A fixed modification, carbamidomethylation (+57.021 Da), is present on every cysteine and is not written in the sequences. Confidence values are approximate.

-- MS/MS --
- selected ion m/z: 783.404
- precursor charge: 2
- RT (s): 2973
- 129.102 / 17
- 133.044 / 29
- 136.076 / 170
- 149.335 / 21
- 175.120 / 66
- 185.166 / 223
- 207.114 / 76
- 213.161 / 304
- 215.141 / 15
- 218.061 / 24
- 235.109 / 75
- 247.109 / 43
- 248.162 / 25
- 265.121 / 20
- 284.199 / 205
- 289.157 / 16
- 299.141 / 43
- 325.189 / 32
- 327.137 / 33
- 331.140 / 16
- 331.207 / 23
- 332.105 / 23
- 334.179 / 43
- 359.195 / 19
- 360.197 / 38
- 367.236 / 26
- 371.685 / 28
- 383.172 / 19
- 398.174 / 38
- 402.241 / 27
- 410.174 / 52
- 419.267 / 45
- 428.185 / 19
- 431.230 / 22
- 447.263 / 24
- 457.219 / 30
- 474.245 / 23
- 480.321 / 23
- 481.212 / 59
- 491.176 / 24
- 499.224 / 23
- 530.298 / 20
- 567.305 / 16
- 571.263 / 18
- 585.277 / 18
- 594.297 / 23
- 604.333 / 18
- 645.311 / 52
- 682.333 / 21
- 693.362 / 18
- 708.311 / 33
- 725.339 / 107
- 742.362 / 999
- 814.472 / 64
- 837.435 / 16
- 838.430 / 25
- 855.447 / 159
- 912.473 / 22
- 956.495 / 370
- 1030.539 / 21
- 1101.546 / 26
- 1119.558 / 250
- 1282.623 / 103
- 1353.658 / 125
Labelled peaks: 175.120: y1, 360.197: y3, 474.245: y4, 645.311: y6, 742.362: y7, 371.685: y7++, 855.447: y8, 956.495: y9, 1119.558: y10, 1282.623: y11, 1353.658: y12, 213.161: b2, 284.199: b3, 447.263: b4, 457.219: y4-NH3, 571.263: y5-NH3, 725.339: y7-NH3, 1101.546: y10-H2O, 693.362: b6-H2O, 185.166: a2, 419.267: a4, 207.114: internal-AY-CO, 215.141: internal-TL, 235.109: internal-AY, 247.109: internal-YT-H2O, 265.121: internal-YT, 299.141: internal-YY-CO, 327.137: internal-YY, 334.179: internal-VAY, 383.172: internal-PGNN, 398.174: internal-AYY, 410.174: internal-YYT-H2O, 428.185: internal-YYT, 499.224: internal-AYYT, 136.076: immonium Y
Proposed sequence: LVAYYTLPGNNGQR
Confidence: 0.99
Formula: C70H108N20O21; Theoretical neutral mass: 1564.7998 Da; Matched intensity: 84%; Bond coverage: 10 of 13; Species: Zalophus californianus; Measured neutral mass: 1564.793 Da; Order not fixed by the main ion series: L1-V2, G9-N10, G12-Q13

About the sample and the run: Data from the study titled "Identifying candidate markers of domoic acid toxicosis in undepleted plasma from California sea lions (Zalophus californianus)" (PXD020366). The sample derives from Zalophus californianus. Experimental condition: material: plasma, undepleted. Proteolysis: trypsin. Measurements were performed with Orbitrap Fusion Lumos as the instrument.